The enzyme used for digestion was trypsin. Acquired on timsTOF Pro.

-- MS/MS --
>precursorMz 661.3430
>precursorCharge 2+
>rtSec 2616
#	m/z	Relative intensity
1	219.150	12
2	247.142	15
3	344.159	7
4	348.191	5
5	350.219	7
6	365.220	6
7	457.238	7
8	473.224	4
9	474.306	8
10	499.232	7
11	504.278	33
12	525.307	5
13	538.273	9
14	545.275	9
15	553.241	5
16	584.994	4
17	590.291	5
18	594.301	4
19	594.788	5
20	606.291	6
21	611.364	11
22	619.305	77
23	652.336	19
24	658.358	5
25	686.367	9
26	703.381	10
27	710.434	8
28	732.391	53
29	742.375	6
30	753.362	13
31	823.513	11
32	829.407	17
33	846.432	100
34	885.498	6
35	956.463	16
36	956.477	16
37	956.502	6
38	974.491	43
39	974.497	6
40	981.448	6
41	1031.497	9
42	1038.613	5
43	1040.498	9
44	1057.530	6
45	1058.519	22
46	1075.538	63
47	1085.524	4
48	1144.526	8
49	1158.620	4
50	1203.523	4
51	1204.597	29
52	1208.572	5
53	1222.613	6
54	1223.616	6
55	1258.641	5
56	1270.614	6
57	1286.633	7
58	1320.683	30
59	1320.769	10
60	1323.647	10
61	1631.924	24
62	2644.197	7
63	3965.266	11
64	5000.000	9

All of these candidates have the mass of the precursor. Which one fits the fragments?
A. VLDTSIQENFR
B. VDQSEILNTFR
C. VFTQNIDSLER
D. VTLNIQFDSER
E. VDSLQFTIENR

C; VFTQNIDSLER.

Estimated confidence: 99%
Identified fragments:
219.150,a2
247.142,b2
344.159,int(TQN)
348.191,b3
457.238,int(TQNI)
504.278,y4
538.273,y9^2
590.291,b5
619.305,y5
652.336,precursor-H2O^2
703.381,b6
732.391,y6
829.407,y7-NH3
846.432,y7
956.477,y8-H2O
974.491,y8
1057.530,y9-H2O
1058.519,y9-NH3
1075.538,y9
1204.597,y10-H2O
1222.613,y10
1223.616,y10 M+1